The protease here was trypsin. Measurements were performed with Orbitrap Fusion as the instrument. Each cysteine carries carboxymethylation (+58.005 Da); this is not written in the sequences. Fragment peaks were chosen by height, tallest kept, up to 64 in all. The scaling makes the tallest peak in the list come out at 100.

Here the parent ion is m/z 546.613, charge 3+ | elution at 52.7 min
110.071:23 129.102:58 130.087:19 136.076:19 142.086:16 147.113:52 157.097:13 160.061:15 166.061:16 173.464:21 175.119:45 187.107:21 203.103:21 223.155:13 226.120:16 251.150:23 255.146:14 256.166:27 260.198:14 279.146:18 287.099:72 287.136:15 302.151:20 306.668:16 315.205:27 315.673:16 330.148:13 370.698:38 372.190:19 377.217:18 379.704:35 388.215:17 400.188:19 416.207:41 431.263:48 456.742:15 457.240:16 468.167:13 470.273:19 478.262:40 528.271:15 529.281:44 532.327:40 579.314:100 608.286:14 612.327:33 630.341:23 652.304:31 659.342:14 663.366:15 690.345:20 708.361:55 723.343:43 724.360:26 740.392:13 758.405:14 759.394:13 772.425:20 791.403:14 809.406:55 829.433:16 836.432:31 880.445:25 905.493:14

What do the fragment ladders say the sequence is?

The 3+ precursor ion, m/z 546.613, has neutral mass 1636.817 Da.

y series read C-terminus first; origin at water plus a proton (19.018):
y1 175.119: +156.101 = R
y3 377.217: +202.098 = perhaps T + T
y4 478.262: +101.045 = T
y5 579.314: +101.052 = T
y6 708.361: +129.047 = E
y7 809.406: +101.045 = T
y8 880.445: +71.039 = A
Spacing between the final y ion and MH+: 757.38 = an unread stretch

b series (read from the N-terminus; start 1.007, a proton):
b1 166.061: +165.054 = H with the terminal +27.99
b2 279.146: +113.085 = L/I
b3 416.207: +137.061 = H
b4 529.281: +113.074 = L/I
b5 630.341: +101.060 = T
b6 758.405: +128.064 = Q
b7 829.433: +71.028 = A

Result: [+27.9949]-HLHLTQATETT{202.098}R, incomplete where a mass is shown. Any L could be I.

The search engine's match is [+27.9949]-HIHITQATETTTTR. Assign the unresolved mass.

202.098 Da is TT, whose residues add up to 202.095.
Its calculated mass is 1636.817 Da, and the precursor gives 1636.817.

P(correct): 90%
Assigned peaks: 110.071 [imm. H], 166.061 [b_1], 175.119 [y_1], 203.103 [internal-TT], 251.150 [a_2], 279.146 [b_2], 306.668 [b_5-H2O 2+], 315.673 [b_5 2+], 370.698 [b_6-H2O 2+], 377.217 [y_3], 379.704 [b_6 2+], 388.215 [a_3], 416.207 [b_3], 456.742 [b_8-H2O 2+], 457.240 [b_8-NH3 2+], 478.262 [y_4], 529.281 [b_4], 579.314 [y_5], 612.327 [b_5-H2O], 630.341 [b_5], 690.345 [y_6-H2O], 708.361 [y_6], 723.343 [b_13-H2O 2+], 740.392 [b_6-H2O], 758.405 [b_6], 791.403 [y_7-H2O], 809.406 [y_7], 829.433 [b_7], 880.445 [y_8]